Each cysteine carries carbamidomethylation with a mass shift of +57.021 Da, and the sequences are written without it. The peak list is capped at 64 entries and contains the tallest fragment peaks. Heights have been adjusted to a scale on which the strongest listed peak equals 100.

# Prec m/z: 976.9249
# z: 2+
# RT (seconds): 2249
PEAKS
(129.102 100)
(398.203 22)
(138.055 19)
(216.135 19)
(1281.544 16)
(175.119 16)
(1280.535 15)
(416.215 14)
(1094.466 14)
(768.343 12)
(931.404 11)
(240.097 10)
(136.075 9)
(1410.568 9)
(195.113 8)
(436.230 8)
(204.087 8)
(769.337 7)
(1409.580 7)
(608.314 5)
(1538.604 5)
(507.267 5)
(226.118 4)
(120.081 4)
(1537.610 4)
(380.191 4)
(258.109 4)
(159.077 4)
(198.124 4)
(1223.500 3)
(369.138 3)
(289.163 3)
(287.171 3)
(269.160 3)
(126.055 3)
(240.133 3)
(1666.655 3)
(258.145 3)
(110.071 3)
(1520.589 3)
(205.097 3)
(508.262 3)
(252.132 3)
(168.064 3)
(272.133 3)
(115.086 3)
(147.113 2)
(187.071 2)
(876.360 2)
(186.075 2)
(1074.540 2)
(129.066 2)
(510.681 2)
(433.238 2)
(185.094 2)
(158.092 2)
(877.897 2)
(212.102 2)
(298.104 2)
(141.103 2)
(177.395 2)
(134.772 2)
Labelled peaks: 175.119 is y1 +R, 289.163 is y2 +N, 436.230 is y3 +F, 507.267 is y4 +A, 608.314 is y5 +T, 768.343 is y6 +C, 931.404 is y7 +Y, 1094.466 is y8 +Y, 1223.500 is y9 +E, 1280.535 is y10 +G, 1409.580 is y11 +E, 1666.655 is y13 +EQ, 159.077 is b2 +AS, 287.171 is b3 +K, 416.215 is b4 +E, 158.092 is y1-NH3, 272.133 is y2-NH3, 1520.589 is y12-NH3, 269.160 is b3-H2O, 398.203 is b4-H2O, 120.081 is imm F, 136.075 is imm Y, 1281.544 is y10 M+1
Matches:
1) ASKEQEGEYYCTAFNR, probability 99%
Mods: only the fixed ones | Chemical formula: C83H121N23O30S | Monoisotopic mass: 1951.8370 Da | Mass error: -0.9 ppm | Intensity explained: 41% | Taxon: Homo sapiens | Measured neutral mass: 1951.835 Da

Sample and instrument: The material is from Homo sapiens. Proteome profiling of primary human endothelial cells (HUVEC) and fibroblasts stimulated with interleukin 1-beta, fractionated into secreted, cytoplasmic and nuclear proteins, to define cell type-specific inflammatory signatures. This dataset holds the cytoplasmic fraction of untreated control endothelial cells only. Recorded for this sample: strain: HUVEC (primary human umbilical vein endothelial cells); material: endothelial cells; extract: cytoplasmic protein fraction; treatment: untreated control; method: Q Exactive, data-dependent acquisition, label-free. enzyme=trypsin. Fragmentation was done with HCD.